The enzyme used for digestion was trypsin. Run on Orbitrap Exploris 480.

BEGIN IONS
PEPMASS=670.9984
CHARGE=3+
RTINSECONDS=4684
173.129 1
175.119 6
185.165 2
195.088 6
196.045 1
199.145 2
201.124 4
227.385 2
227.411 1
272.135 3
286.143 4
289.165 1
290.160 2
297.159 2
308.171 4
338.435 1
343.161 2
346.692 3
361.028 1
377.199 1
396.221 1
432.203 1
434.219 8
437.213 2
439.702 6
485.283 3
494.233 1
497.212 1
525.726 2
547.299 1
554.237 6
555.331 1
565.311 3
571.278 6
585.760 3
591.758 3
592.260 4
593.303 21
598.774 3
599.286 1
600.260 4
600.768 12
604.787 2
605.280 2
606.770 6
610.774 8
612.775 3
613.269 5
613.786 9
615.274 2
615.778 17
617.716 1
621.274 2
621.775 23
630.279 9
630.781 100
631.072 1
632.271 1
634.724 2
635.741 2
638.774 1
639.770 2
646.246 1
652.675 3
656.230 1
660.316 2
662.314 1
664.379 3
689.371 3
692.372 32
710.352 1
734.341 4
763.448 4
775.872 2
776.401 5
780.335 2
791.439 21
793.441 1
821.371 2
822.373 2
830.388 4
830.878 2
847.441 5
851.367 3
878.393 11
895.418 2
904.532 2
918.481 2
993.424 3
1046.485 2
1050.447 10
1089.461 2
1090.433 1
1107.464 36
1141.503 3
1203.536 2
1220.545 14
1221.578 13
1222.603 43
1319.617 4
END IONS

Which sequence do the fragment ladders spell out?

Since the precursor at m/z 670.9984 has charge 3+, its neutral mass is 2009.973 Da.

y series, read from the C-terminus, beginning at water plus a proton (19.018):
y1 175.119: +156.101 = R
y3 377.199: +202.080 = a gap that fits A + M, or C + V, or T + T (order open)
y4 434.219: +57.020 = G
y5 571.278: +137.059 = H
y6 734.341: +163.063 = Y
y7 821.371: +87.030 = S
y8 878.393: +57.022 = G
y9 993.424: +115.031 = D
y10 1050.447: +57.023 = G
y11 1107.464: +57.017 = G
y12 1220.545: +113.081 = L/I
y13 1319.617: +99.072 = V
From: last y ion; to: whole peptide (MH+); difference: 691.36 = a gap (residues unknown)

The b ions, taken from the N-terminus, build up from a proton (1.007):
b2 195.088: +194.081 = a gap that fits G + H (order open)
b3 308.171: +113.083 = L/I
b4 437.213: +129.042 = E
b5 494.233: +57.020 = G
b6 593.303: +99.070 = V
b7 692.372: +99.069 = V
b8 791.439: +99.067 = V
b9 904.532: +113.093 = L/I

That gives [194.081 Da]LEGVVVLGGDGSYHG[202.080 Da]R; these steps do not settle the rest. L = Leu or Ile.

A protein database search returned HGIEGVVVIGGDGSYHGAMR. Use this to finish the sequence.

Gap 194.081 -> HG (194.080)
Gap 202.080 -> AM (202.078)
Calculated mass 2009.974 Da; observed 2009.973 Da.

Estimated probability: 0.99
Marked peaks: 175.119 -> y1, 195.088 -> b2, 286.143 -> y5^2, 290.160 -> b3-18, 297.159 -> b6^2, 308.171 -> b3, 343.161 -> IGGD internal, 346.692 -> b7^2, 377.199 -> y3, 396.221 -> b8^2, 434.219 -> y4, 437.213 -> b4, 439.702 -> y8^2, 494.233 -> b5, 497.212 -> y9^2, 525.726 -> y10^2, 554.237 -> y11^2, 565.311 -> a6, 571.278 -> y5, 593.303 -> b6, 610.774 -> y12^2, 660.316 -> y13^2, 664.379 -> a7, 692.372 -> b7, 734.341 -> y6, 763.448 -> a8, 791.439 -> b8, 821.371 -> y7, 878.393 -> y8, 904.532 -> b9, 993.424 -> y9, 1050.447 -> y10, 1089.461 -> y11-18, 1090.433 -> y11-17, 1107.464 -> y11, 1203.536 -> y12-17, 1220.545 -> y12, 1319.617 -> y13